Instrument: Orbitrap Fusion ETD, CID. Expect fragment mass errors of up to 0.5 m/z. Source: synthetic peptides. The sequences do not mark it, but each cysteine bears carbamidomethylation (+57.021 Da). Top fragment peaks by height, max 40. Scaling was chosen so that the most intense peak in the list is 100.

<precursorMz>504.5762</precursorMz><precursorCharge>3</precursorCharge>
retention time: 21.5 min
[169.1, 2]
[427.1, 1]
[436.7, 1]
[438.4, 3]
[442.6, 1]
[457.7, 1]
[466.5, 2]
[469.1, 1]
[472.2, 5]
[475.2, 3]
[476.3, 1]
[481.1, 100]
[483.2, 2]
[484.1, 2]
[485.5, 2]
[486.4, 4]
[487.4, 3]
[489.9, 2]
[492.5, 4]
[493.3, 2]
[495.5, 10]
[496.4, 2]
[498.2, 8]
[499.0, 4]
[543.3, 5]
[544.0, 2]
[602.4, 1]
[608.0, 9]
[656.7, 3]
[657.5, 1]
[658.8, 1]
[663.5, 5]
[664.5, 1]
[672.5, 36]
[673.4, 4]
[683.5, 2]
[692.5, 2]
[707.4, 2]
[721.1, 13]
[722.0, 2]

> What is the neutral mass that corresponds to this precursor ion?
Neutral mass: 1510.707 Da; formula: (m/z − 1.00728) × 3.

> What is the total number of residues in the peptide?
It has 13 residues.

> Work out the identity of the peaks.
543.3: y9^2, 608.0: y10^2, 672.5: y11^2, 721.1: y12^2, 481.1: y12^3

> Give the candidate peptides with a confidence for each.
1. APEEGNRYDGIYK - 0.99

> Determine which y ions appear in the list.
y9, y10, y11 and y12.